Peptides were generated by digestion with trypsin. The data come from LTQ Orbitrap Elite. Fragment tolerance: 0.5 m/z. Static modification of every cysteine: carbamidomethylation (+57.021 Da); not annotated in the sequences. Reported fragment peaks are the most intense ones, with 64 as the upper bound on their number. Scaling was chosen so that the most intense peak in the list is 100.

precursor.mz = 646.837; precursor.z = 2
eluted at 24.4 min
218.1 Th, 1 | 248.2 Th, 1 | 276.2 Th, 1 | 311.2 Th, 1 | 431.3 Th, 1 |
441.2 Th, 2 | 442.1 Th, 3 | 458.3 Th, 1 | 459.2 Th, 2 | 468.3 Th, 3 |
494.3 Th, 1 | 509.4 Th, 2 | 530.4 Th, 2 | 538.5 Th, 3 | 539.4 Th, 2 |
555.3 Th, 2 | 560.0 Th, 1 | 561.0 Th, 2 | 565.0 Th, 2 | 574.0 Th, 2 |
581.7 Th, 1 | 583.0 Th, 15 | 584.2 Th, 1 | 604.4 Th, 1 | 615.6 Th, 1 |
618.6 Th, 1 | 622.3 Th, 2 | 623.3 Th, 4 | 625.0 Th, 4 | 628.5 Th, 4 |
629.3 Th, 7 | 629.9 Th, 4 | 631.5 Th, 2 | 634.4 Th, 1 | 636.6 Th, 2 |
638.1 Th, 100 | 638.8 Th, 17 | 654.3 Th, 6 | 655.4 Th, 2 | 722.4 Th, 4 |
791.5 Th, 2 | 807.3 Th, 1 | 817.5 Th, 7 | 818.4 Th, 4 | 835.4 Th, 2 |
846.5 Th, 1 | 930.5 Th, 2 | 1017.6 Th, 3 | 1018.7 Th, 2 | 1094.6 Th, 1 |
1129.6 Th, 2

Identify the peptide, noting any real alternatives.
QFSLYADHIAK
Probability correct: 0.99

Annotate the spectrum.
459.2 (b4-NH3+), 468.3 (y4+), 583.0 (y10++), 622.3 (b5-NH3+), 638.1 (parent-H2O++), 638.8 (parent-NH3++), 654.3 (y6+), 655.4 (y6+ 13C), 817.5 (y7+), 818.4 (y7+ 13C), 1017.6 (y9+), 1018.7 (y9+ 13C)